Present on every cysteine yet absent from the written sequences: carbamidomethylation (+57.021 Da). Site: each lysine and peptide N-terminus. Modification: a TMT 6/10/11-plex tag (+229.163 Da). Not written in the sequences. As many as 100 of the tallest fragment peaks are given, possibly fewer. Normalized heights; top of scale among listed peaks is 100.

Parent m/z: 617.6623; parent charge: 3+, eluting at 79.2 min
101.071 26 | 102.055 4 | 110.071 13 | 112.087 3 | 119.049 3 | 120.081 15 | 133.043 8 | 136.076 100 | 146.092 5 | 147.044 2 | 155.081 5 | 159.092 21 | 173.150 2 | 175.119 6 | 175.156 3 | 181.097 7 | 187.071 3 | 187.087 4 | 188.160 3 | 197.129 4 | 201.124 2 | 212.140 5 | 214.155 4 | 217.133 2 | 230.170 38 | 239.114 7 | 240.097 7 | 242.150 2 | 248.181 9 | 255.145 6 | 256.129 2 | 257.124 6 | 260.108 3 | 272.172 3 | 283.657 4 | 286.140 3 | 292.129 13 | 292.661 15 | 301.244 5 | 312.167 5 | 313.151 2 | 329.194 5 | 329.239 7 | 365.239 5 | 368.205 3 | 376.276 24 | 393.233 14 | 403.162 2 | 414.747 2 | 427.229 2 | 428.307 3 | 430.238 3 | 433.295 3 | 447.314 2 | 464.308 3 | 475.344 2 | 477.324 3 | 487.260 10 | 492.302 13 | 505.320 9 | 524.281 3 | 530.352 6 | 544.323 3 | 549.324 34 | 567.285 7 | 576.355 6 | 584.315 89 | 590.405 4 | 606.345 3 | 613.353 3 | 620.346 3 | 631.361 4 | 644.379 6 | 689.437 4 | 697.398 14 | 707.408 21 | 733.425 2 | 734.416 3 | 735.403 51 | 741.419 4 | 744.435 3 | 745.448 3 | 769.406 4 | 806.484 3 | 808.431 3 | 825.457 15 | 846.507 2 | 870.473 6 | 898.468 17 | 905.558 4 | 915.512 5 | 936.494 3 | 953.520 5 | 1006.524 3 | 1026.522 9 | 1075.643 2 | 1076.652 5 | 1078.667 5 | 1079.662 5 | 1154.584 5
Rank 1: YVGWYQQLPGTGPR, almost certain, 99%
Modifications: only the fixed ones
Calculated mass: 1849.9678 Da
Backbone bonds with an ion: 13 of 13
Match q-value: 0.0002
Measured neutral mass: 1849.965 Da
Stretches of unproven order: none
Fragment ions: 136.076 (immonium Y), 584.315 (y6), 735.403 (b4), 230.170 (whole tag), 549.324 (b3), 101.071 (immonium Q), 159.092 (immonium W), 707.408 (a4), 898.468 (b5), 292.661 (y6(2+)), 825.457 (y8), 697.398 (y7), 393.233 (b1), 292.129 (internal YQ), 492.302 (b2), 487.260 (y5), 1026.522 (b6), 567.285 (y6-17), 255.145 (y2-17), 257.124 (internal QQ), 175.119 (y1), 870.473 (a5), 953.520 (y9), 155.081 (internal PG), 312.167 (y3-17), 1154.584 (b7), 329.194 (y3), 365.239 (a1), 214.155 (internal QL-28), 283.657 (y6-18(2+)), 808.431 (y8-17), 936.494 (y9-17), 112.087 (immonium R-17), 430.238 (y4), 464.308 (a2), 272.172 (y2), 256.129 (internal PGT), 313.151 (internal PGTG), 242.150 (internal QL)

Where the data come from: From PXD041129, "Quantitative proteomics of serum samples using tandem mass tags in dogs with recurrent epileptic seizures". Organism(s): Canis lupus. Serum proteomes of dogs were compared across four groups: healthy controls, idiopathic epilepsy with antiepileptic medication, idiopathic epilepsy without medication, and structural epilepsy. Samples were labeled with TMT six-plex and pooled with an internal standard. Serum proteins reduced, alkylated, acetone precipitated, trypsin digested, TMT six-plex labeled, combined with internal standard pool; nanoLC C18 120 min gradient, Q Exactive Plus DDA Top8. Conditions of this sample: material: serum. The digesting enzyme was trypsin.